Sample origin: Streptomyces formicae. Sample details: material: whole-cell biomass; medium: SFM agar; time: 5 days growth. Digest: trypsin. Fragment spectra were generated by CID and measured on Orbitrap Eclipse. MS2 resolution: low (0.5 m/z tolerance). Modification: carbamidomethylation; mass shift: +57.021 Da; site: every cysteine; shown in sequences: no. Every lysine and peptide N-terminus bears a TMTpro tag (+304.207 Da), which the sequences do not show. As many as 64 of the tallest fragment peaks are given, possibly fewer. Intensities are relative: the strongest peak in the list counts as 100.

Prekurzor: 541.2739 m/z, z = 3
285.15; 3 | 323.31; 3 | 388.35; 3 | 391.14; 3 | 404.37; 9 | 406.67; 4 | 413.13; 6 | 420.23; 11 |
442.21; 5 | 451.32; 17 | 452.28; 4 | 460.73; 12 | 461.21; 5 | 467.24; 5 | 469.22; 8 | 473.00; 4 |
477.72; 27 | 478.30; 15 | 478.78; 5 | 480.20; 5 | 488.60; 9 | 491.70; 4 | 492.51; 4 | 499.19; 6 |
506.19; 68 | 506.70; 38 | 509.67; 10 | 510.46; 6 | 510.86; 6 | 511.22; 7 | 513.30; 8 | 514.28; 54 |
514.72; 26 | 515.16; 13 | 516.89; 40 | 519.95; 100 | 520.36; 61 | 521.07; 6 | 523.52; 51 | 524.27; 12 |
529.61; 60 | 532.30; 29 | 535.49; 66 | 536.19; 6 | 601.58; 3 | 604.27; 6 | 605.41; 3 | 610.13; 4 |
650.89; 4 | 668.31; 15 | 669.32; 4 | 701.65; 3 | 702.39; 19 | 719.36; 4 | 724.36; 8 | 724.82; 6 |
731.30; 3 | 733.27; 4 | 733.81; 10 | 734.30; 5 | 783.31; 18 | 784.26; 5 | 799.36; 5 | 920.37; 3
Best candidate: VPSNHDGM[Oxidation]AAFR
Confidence in the match: 0.99
Monoisotopic mass: 1620.8003 Da
Explained intensity: 28%
Protein match: Secreted protein (KY5_6254c, A0A291QI61)
Protein's organism: Streptomyces formicae
Precursor neutral mass: 1620.800 Da
Peak labels: b1 (404.37), b5^2 (420.23), y8^2 (460.73), b6^2 (477.72), b7^2 (506.19), precursor-18^3 (535.49), b10^2 (650.89), y6 (668.31), y6 isotope (669.32), b4 (702.39), b11^2 (724.36), y7 (783.31), y7 isotope (784.26), y8 (920.37)